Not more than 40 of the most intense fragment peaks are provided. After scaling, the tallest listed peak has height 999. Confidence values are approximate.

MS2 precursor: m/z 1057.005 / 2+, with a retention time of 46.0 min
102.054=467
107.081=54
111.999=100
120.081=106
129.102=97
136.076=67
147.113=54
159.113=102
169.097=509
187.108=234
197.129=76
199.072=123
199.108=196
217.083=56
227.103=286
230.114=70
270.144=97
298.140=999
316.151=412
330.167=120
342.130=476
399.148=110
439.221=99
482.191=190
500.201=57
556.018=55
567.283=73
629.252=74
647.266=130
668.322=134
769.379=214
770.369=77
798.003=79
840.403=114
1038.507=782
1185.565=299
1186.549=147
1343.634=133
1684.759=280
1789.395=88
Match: VSELPEDGTFPTATTQYEK
Probability: 0.99
Chemical formula: C93H141N21O35
Calculated mass: 2111.9899 Da
Cleavages seen: 12 of 18
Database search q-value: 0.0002
Observed mass: 2111.995 Da
Labelled peaks: 102.054 imm. E, 120.081 imm. F, 129.102 y1-H2O, 136.076 imm. Y, 147.113 y1, 159.113 a2, 169.097 b2-H2O, 187.108 b2, 199.072 internal SE-H2O, 199.108 internal PT, 217.083 internal SE, 227.103 internal PE, 230.114 internal TQ, 270.144 internal PTA, 298.140 b3-H2O, 316.151 b3, 330.167 internal SEL, 342.130 internal PED, 439.221 y3, 500.201 internal PEDGT, 567.283 y4, 647.266 internal PEDGTF, 668.322 y5, 769.379 y6, 770.369 b7, 840.403 y7, 1038.507 y9, 1185.565 y10, 1343.634 y12, 1684.759 y15

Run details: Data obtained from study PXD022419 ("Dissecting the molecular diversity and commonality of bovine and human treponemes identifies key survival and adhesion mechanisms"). Recorded for this sample: organism: Treponema pedis; material: cell pellet. The protein sample was treated with trypsin for digestion. Instrument | Q Exactive.